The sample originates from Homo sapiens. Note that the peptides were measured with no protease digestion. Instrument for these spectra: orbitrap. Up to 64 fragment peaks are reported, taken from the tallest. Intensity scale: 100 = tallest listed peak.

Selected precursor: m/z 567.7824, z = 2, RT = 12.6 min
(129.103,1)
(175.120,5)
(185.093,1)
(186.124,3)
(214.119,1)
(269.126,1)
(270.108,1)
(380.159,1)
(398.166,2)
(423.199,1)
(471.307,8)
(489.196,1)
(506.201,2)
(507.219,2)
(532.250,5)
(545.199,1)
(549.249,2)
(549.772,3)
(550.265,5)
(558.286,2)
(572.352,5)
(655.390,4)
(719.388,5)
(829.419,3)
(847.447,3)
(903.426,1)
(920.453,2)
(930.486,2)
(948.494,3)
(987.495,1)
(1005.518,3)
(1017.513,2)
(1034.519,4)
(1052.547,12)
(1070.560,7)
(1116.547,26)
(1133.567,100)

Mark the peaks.
175.120 [y1] | 471.307 [y4] | 572.352 [y5] | 719.388 [y6] | 847.447 [y7] | 948.494 [y8] | 1005.518 [y9] | 655.390 [y6-CH4SO] | 930.486 [y8-H2O] | 270.108 [b3-H2O] | 398.166 [b4-H2O] | 545.199 [b5-H2O]

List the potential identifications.
EGTQM(+15.99)TPAKR (99%)

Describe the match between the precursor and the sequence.
The mass error is +0.3 ppm, as the calculated m/z is 567.7822.

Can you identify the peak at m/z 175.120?
What appears at m/z 175.120 is y1, namely the last residue (R), charge 1+.

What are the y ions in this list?
y1, y4, y5, y6, y7, y8 and y9.

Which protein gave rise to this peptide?
General transcription factor 3C polypeptide 1 (GTF3C1, Q12789), residues 1876 to 1885.